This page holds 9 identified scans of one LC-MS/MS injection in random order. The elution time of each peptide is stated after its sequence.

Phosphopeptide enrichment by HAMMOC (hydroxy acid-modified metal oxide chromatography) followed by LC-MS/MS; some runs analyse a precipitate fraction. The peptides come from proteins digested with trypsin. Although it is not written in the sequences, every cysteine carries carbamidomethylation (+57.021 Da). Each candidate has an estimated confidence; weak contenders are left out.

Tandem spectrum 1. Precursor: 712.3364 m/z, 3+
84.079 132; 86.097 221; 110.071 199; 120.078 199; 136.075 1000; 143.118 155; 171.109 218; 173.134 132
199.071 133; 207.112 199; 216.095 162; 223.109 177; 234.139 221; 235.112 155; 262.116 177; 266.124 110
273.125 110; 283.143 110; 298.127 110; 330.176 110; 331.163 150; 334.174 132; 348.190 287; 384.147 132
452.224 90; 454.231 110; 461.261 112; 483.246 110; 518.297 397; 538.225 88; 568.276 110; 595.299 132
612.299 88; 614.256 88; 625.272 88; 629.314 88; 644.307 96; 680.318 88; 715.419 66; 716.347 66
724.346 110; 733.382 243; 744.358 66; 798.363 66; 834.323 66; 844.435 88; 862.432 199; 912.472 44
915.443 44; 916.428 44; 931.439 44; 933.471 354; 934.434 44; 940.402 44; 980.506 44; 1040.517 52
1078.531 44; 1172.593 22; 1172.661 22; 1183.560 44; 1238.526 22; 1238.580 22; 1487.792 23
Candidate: VAYFNELDSYAESQGLNSK
Reliability: 99%
Could also be: none close
Fragment matches:
84.079 132 [immonium K-NH3]; 86.097 221 [immonium L/I]; 110.071 199 [none]; 120.078 199 [none]; 136.075 1000 [immonium Y]; 143.118 155 [a2]; 171.109 218 [b2]; 173.134 132 [none]
199.071 133 [none]; 207.112 199 [internal AY-CO]; 216.095 162 [internal SQ]; 223.109 177 [none]; 234.139 221 [y2]; 235.112 155 [internal AY]; 262.116 177 [internal FN]; 266.124 110 [none]
273.125 110 [internal SQG]; 283.143 110 [none]; 298.127 110 [none]; 330.176 110 [y3-H2O]; 331.163 150 [y3-NH3]; 334.174 132 [b3]; 348.190 287 [y3]; 384.147 132 [none]
452.224 90 [none]; 454.231 110 [none]; 461.261 112 [y4]; 483.246 110 [none]; 518.297 397 [y5]; 538.225 88 [none]; 568.276 110 [none]; 595.299 132 [b5]
612.299 88 [none]; 614.256 88 [none]; 625.272 88 [none]; 629.314 88 [y6-NH3]; 644.307 96 [none]; 680.318 88 [none]; 715.419 66 [none]; 716.347 66 [y7-NH3]
724.346 110 [b6]; 733.382 243 [y7]; 744.358 66 [none]; 798.363 66 [none]; 834.323 66 [none]; 844.435 88 [y8-H2O]; 862.432 199 [y8]; 912.472 44 [none]
915.443 44 [y9-H2O]; 916.428 44 [y9-NH3]; 931.439 44 [none]; 933.471 354 [y9]; 934.434 44 [b8-H2O]; 940.402 44 [none]; 980.506 44 [none]; 1040.517 52 [none]
1078.531 44 [y10-H2O]; 1172.593 22 [none]; 1172.661 22 [none]; 1183.560 44 [y11]; 1238.526 22 [none]; 1238.580 22 [none]; 1487.792 23 [none]
Eluted at 51.0 min

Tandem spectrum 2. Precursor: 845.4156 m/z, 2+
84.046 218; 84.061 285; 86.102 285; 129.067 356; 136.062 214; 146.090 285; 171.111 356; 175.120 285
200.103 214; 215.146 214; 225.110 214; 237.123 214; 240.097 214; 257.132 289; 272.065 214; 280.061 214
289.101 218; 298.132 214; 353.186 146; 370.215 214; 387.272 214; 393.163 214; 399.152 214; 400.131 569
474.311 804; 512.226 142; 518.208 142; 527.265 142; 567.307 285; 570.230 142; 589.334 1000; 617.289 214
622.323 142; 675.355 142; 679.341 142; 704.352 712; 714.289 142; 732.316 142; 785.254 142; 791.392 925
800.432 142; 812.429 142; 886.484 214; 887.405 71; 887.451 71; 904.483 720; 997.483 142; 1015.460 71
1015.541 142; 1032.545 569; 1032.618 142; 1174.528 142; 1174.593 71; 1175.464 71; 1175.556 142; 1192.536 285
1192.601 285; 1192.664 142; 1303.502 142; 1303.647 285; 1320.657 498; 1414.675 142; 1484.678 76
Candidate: LGAQQCQLSDDSLVR
Reliability: 99%
Could also be: none close
Fragment matches:
84.046 218 [immonium Q-NH3]; 84.061 285 [none]; 86.102 285 [none]; 129.067 356 [internal GA]; 136.062 214 [none]; 146.090 285 [none]; 171.111 356 [b2]; 175.120 285 [y1]
200.103 214 [internal AQ]; 215.146 214 [none]; 225.110 214 [none]; 237.123 214 [none]; 240.097 214 [none]; 257.132 289 [none]; 272.065 214 [none]; 280.061 214 [none]
289.101 218 [internal QC]; 298.132 214 [none]; 353.186 146 [b4-NH3]; 370.215 214 [b4]; 387.272 214 [y3]; 393.163 214 [none]; 399.152 214 [none]; 400.131 569 [none]
474.311 804 [y4]; 512.226 142 [none]; 518.208 142 [none]; 527.265 142 [none]; 567.307 285 [none]; 570.230 142 [none]; 589.334 1000 [y5]; 617.289 214 [none]
622.323 142 [none]; 675.355 142 [none]; 679.341 142 [none]; 704.352 712 [y6]; 714.289 142 [none]; 732.316 142 [none]; 785.254 142 [none]; 791.392 925 [y7]
800.432 142 [none]; 812.429 142 [none]; 886.484 214 [y8-H2O]; 887.405 71 [none]; 887.451 71 [y8-NH3]; 904.483 720 [y8]; 997.483 142 [none]; 1015.460 71 [none]
1015.541 142 [y9-NH3]; 1032.545 569 [y9]; 1032.618 142 [none]; 1174.528 142 [y10-H2O]; 1174.593 71 [none]; 1175.464 71 [none]; 1175.556 142 [y10-NH3]; 1192.536 285 [y10]
1192.601 285 [none]; 1192.664 142 [none]; 1303.502 142 [none]; 1303.647 285 [y11-NH3]; 1320.657 498 [y11]; 1414.675 142 [none]; 1484.678 76 [none]
Eluted at 35.3 min

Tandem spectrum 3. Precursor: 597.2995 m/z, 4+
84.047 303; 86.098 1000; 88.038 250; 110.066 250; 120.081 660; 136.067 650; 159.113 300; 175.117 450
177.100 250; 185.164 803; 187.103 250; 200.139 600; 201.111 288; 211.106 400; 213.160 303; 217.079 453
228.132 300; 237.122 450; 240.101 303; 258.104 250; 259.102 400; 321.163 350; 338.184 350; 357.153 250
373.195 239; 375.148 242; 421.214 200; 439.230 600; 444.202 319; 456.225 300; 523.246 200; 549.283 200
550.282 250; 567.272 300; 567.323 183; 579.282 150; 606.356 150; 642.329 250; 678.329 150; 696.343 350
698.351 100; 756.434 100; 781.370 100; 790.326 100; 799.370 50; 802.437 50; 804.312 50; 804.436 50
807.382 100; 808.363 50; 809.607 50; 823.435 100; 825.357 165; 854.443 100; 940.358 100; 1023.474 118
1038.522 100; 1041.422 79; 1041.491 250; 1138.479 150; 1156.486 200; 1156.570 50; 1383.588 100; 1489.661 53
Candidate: VIFGSTVSVLNLDTDEEQTYR
Reliability: 99%
Could also be: none close
Fragment matches:
84.047 303 [none]; 86.098 1000 [immonium L/I]; 88.038 250 [immonium D]; 110.066 250 [none]; 120.081 660 [immonium F]; 136.067 650 [none]; 159.113 300 [internal VS-CO]; 175.117 450 [y1]
177.100 250 [none]; 185.164 803 [a2]; 187.103 250 [internal VS]; 200.139 600 [internal LN-CO]; 201.111 288 [none]; 211.106 400 [y3-H2O(2+)]; 213.160 303 [b2]; 217.079 453 [internal DT]
228.132 300 [internal LN]; 237.122 450 [none]; 240.101 303 [internal EQ-H2O]; 258.104 250 [internal EQ]; 259.102 400 [none]; 321.163 350 [y2-NH3]; 338.184 350 [y2]; 357.153 250 [none]
373.195 239 [none]; 375.148 242 [none]; 421.214 200 [y3-H2O]; 439.230 600 [y3]; 444.202 319 [internal NLDT]; 456.225 300 [none]; 523.246 200 [none]; 549.283 200 [y4-H2O]
550.282 250 [y4-NH3]; 567.272 300 [y4]; 567.323 183 [none]; 579.282 150 [none]; 606.356 150 [none]; 642.329 250 [none]; 678.329 150 [y5-H2O]; 696.343 350 [y5]
698.351 100 [none]; 756.434 100 [none]; 781.370 100 [none]; 790.326 100 [none]; 799.370 50 [none]; 802.437 50 [none]; 804.312 50 [none]; 804.436 50 [none]
807.382 100 [y6-H2O]; 808.363 50 [y6-NH3]; 809.607 50 [none]; 823.435 100 [none]; 825.357 165 [y6]; 854.443 100 [none]; 940.358 100 [none]; 1023.474 118 [y8-H2O]
1038.522 100 [none]; 1041.422 79 [y8]; 1041.491 250 [none]; 1138.479 150 [y9-H2O]; 1156.486 200 [y9]; 1156.570 50 [none]; 1383.588 100 [y11]; 1489.661 53 [none]
Eluted at 57.2 min

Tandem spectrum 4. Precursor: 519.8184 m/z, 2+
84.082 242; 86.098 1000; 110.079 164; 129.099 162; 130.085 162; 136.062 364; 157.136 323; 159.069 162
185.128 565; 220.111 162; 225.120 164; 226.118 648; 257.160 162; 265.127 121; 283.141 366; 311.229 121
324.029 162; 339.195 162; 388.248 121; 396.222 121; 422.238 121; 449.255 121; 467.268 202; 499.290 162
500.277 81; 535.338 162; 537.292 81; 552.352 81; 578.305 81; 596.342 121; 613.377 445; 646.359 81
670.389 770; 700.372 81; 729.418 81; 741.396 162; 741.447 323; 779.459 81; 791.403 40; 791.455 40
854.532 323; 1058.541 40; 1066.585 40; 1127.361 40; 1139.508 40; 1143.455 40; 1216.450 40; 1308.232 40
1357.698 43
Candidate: LALAGPQLQK
Reliability: 99%
Could also be: none close
Fragment matches:
84.082 242 [immonium K-NH3]; 86.098 1000 [immonium L/I]; 110.079 164 [none]; 129.099 162 [none]; 130.085 162 [y1-NH3]; 136.062 364 [none]; 157.136 323 [a2]; 159.069 162 [none]
185.128 565 [b2]; 220.111 162 [none]; 225.120 164 [none]; 226.118 648 [internal PQ]; 257.160 162 [y2-H2O]; 265.127 121 [none]; 283.141 366 [internal GPQ]; 311.229 121 [none]
324.029 162 [none]; 339.195 162 [none]; 388.248 121 [y3]; 396.222 121 [internal GPQL]; 422.238 121 [none]; 449.255 121 [none]; 467.268 202 [internal PQLQ]; 499.290 162 [y4-NH3]
500.277 81 [none]; 535.338 162 [none]; 537.292 81 [none]; 552.352 81 [none]; 578.305 81 [none]; 596.342 121 [y5-NH3]; 613.377 445 [y5]; 646.359 81 [none]
670.389 770 [y6]; 700.372 81 [none]; 729.418 81 [none]; 741.396 162 [none]; 741.447 323 [y7]; 779.459 81 [none]; 791.403 40 [none]; 791.455 40 [none]
854.532 323 [y8]; 1058.541 40 [none]; 1066.585 40 [none]; 1127.361 40 [none]; 1139.508 40 [none]; 1143.455 40 [none]; 1216.450 40 [none]; 1308.232 40 [none]
1357.698 43 [none]
Eluted at 33.6 min

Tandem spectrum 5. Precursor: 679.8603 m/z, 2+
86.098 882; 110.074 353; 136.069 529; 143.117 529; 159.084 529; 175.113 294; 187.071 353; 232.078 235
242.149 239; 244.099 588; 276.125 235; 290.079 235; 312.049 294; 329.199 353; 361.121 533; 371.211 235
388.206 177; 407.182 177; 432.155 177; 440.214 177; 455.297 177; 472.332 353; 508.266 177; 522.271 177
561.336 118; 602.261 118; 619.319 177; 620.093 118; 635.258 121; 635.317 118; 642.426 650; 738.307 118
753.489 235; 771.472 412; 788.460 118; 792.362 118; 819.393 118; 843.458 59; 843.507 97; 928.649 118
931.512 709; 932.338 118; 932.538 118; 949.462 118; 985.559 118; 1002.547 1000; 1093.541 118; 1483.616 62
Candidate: GEGIACEAVALLR
Reliability: 99%
Could also be: none close
Fragment matches:
86.098 882 [immonium L/I]; 110.074 353 [none]; 136.069 529 [none]; 143.117 529 [none]; 159.084 529 [none]; 175.113 294 [y1]; 187.071 353 [b2]; 232.078 235 [internal AC]
242.149 239 [internal GIA]; 244.099 588 [b3]; 276.125 235 [none]; 290.079 235 [internal CE]; 312.049 294 [none]; 329.199 353 [none]; 361.121 533 [internal ACE]; 371.211 235 [none]
388.206 177 [none]; 407.182 177 [none]; 432.155 177 [internal ACEA]; 440.214 177 [none]; 455.297 177 [y4-NH3]; 472.332 353 [y4]; 508.266 177 [none]; 522.271 177 [none]
561.336 118 [none]; 602.261 118 [none]; 619.319 177 [none]; 620.093 118 [none]; 635.258 121 [none]; 635.317 118 [none]; 642.426 650 [y6]; 738.307 118 [none]
753.489 235 [y7-H2O]; 771.472 412 [y7]; 788.460 118 [none]; 792.362 118 [none]; 819.393 118 [none]; 843.458 59 [none]; 843.507 97 [none]; 928.649 118 [none]
931.512 709 [y8]; 932.338 118 [none]; 932.538 118 [none]; 949.462 118 [none]; 985.559 118 [none]; 1002.547 1000 [y9]; 1093.541 118 [none]; 1483.616 62 [none]
Eluted at 52.8 min

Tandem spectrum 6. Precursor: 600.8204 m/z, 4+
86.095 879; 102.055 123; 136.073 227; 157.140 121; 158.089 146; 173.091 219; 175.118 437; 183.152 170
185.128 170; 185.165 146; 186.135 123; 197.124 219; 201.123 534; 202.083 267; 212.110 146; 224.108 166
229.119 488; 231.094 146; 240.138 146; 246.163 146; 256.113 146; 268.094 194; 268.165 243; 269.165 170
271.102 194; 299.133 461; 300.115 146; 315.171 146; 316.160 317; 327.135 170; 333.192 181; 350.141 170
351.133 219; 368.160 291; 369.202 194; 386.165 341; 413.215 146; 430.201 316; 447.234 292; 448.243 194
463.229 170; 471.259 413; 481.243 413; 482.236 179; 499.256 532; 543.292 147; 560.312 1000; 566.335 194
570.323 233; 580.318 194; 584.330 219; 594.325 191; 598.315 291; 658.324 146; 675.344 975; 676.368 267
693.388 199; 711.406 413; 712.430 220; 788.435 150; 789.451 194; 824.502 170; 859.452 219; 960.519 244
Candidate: LPSGGSIVIDSTEALTAIDINSAR
Reliability: 99%
Could also be: none close
Fragment matches:
86.095 879 [immonium L/I]; 102.055 123 [immonium E]; 136.073 227 [none]; 157.140 121 [none]; 158.089 146 [y1-NH3]; 173.091 219 [internal TA]; 175.118 437 [y1]; 183.152 170 [a2]
185.128 170 [internal AL]; 185.165 146 [none]; 186.135 123 [none]; 197.124 219 [none]; 201.123 534 [internal SI]; 202.083 267 [internal NS]; 212.110 146 [none]; 224.108 166 [none]
229.119 488 [internal ID]; 231.094 146 [none]; 240.138 146 [none]; 246.163 146 [y2]; 256.113 146 [none]; 268.094 194 [none]; 268.165 243 [none]; 269.165 170 [none]
271.102 194 [none]; 299.133 461 [internal PSGG]; 300.115 146 [none]; 315.171 146 [y3-H2O]; 316.160 317 [y3-NH3]; 327.135 170 [none]; 333.192 181 [y3]; 350.141 170 [none]
351.133 219 [none]; 368.160 291 [none]; 369.202 194 [none]; 386.165 341 [internal PSGGS]; 413.215 146 [none]; 430.201 316 [y4-NH3]; 447.234 292 [y4]; 448.243 194 [none]
463.229 170 [none]; 471.259 413 [a6]; 481.243 413 [b6-H2O]; 482.236 179 [none]; 499.256 532 [b6]; 543.292 147 [y5-NH3]; 560.312 1000 [y5]; 566.335 194 [none]
570.323 233 [none]; 580.318 194 [none]; 584.330 219 [none]; 594.325 191 [b7-H2O]; 598.315 291 [none]; 658.324 146 [y6-NH3]; 675.344 975 [y6]; 676.368 267 [none]
693.388 199 [b8-H2O]; 711.406 413 [b8]; 712.430 220 [none]; 788.435 150 [y7]; 789.451 194 [none]; 824.502 170 [b9]; 859.452 219 [y8]; 960.519 244 [y9]
Eluted at 64.0 min

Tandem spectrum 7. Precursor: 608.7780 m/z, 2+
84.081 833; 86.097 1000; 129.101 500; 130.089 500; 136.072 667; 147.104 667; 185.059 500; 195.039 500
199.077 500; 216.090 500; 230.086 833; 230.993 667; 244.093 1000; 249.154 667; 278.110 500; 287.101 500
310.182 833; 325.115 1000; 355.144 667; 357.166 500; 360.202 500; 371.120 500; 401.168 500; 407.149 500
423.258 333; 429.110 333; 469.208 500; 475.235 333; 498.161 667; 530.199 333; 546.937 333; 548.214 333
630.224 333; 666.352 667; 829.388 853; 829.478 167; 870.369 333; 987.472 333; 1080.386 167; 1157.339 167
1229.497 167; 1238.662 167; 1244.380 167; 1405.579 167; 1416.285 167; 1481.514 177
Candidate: DNGTYNEIYK
Reliability: 99%
Could also be: none close
Fragment matches:
84.081 833 [immonium K-NH3]; 86.097 1000 [immonium L/I]; 129.101 500 [y1-H2O]; 130.089 500 [y1-NH3]; 136.072 667 [none]; 147.104 667 [none]; 185.059 500 [none]; 195.039 500 [none]
199.077 500 [none]; 216.090 500 [none]; 230.086 833 [b2]; 230.993 667 [none]; 244.093 1000 [none]; 249.154 667 [none]; 278.110 500 [none]; 287.101 500 [b3]
310.182 833 [y2]; 325.115 1000 [none]; 355.144 667 [none]; 357.166 500 [none]; 360.202 500 [none]; 371.120 500 [b4-NH3]; 401.168 500 [none]; 407.149 500 [none]
423.258 333 [y3]; 429.110 333 [none]; 469.208 500 [none]; 475.235 333 [none]; 498.161 667 [none]; 530.199 333 [none]; 546.937 333 [none]; 548.214 333 [none]
630.224 333 [none]; 666.352 667 [y5]; 829.388 853 [y6]; 829.478 167 [none]; 870.369 333 [none]; 987.472 333 [y8]; 1080.386 167 [none]; 1157.339 167 [none]
1229.497 167 [none]; 1238.662 167 [none]; 1244.380 167 [none]; 1405.579 167 [none]; 1416.285 167 [none]; 1481.514 177 [none]
Eluted at 28.5 min

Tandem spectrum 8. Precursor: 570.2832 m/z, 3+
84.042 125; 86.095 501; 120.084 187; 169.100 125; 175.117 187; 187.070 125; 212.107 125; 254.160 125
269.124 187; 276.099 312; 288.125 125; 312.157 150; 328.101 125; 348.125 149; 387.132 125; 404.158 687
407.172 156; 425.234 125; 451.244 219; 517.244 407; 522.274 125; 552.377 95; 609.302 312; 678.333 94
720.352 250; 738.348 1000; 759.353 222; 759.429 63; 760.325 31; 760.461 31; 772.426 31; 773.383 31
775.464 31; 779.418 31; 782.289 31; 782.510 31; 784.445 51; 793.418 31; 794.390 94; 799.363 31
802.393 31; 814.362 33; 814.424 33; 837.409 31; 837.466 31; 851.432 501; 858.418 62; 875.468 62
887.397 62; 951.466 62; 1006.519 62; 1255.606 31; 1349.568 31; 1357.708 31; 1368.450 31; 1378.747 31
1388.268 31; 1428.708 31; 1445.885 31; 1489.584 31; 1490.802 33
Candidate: M[+15.9949]QQLQNVIESAFER
Reliability: 99%
Could also be: none close
Fragment matches:
84.042 125 [none]; 86.095 501 [immonium L/I]; 120.084 187 [immonium F]; 169.100 125 [none]; 175.117 187 [y1]; 187.070 125 [none]; 212.107 125 [b2-CH4SO]; 254.160 125 [none]
269.124 187 [none]; 276.099 312 [b2]; 288.125 125 [internal ESA]; 312.157 150 [none]; 328.101 125 [none]; 348.125 149 [none]; 387.132 125 [b3-NH3]; 404.158 687 [b3]
407.172 156 [none]; 425.234 125 [none]; 451.244 219 [y3]; 517.244 407 [b4]; 522.274 125 [y4]; 552.377 95 [none]; 609.302 312 [y5]; 678.333 94 [none]
720.352 250 [y6-H2O]; 738.348 1000 [y6]; 759.353 222 [b6]; 759.429 63 [none]; 760.325 31 [none]; 760.461 31 [none]; 772.426 31 [none]; 773.383 31 [none]
775.464 31 [none]; 779.418 31 [none]; 782.289 31 [none]; 782.510 31 [none]; 784.445 51 [none]; 793.418 31 [none]; 794.390 94 [none]; 799.363 31 [none]
802.393 31 [none]; 814.362 33 [none]; 814.424 33 [none]; 837.409 31 [none]; 837.466 31 [none]; 851.432 501 [y7]; 858.418 62 [b7]; 875.468 62 [none]
887.397 62 [none]; 951.466 62 [none]; 1006.519 62 [none]; 1255.606 31 [none]; 1349.568 31 [none]; 1357.708 31 [none]; 1368.450 31 [none]; 1378.747 31 [none]
1388.268 31 [none]; 1428.708 31 [none]; 1445.885 31 [none]; 1489.584 31 [none]; 1490.802 33 [none]
Eluted at 54.1 min

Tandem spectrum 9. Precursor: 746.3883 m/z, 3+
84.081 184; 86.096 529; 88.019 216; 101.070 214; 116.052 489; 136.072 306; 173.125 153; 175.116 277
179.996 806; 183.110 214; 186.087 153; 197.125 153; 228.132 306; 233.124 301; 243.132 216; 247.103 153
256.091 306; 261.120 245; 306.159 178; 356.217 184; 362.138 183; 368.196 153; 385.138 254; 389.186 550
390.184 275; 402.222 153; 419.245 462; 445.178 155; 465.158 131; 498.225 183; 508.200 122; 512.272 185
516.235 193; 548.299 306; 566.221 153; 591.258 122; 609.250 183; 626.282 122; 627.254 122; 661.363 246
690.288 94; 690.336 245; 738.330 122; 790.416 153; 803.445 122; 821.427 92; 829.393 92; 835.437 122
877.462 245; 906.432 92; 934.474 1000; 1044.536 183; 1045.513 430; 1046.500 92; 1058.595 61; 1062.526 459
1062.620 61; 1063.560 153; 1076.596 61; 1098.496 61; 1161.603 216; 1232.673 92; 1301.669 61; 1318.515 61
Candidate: VGATDYTILAAVQGSELELMR
Reliability: 99%
Could also be: none close
Fragment matches:
84.081 184 [none]; 86.096 529 [immonium L/I]; 88.019 216 [none]; 101.070 214 [immonium Q]; 116.052 489 [none]; 136.072 306 [none]; 173.125 153 [none]; 175.116 277 [y1]
179.996 806 [none]; 183.110 214 [none]; 186.087 153 [none]; 197.125 153 [none]; 228.132 306 [b3]; 233.124 301 [none]; 243.132 216 [none]; 247.103 153 [none]
256.091 306 [none]; 261.120 245 [none]; 306.159 178 [y2]; 356.217 184 [internal LEL]; 362.138 183 [none]; 368.196 153 [none]; 385.138 254 [none]; 389.186 550 [none]
390.184 275 [none]; 402.222 153 [y3-NH3]; 419.245 462 [y3]; 445.178 155 [none]; 465.158 131 [none]; 498.225 183 [none]; 508.200 122 [none]; 512.272 185 [none]
516.235 193 [none]; 548.299 306 [y4]; 566.221 153 [none]; 591.258 122 [none]; 609.250 183 [none]; 626.282 122 [none]; 627.254 122 [none]; 661.363 246 [y5]
690.288 94 [b7-H2O]; 690.336 245 [none]; 738.330 122 [none]; 790.416 153 [y6]; 803.445 122 [none]; 821.427 92 [b8]; 829.393 92 [none]; 835.437 122 [none]
877.462 245 [y7]; 906.432 92 [none]; 934.474 1000 [b9]; 1044.536 183 [y9-H2O]; 1045.513 430 [y9-NH3]; 1046.500 92 [y9-NH3+i]; 1058.595 61 [none]; 1062.526 459 [y9]
1062.620 61 [none]; 1063.560 153 [none]; 1076.596 61 [b11]; 1098.496 61 [none]; 1161.603 216 [y10]; 1232.673 92 [y11]; 1301.669 61 [none]; 1318.515 61 [none]
Eluted at 68.0 min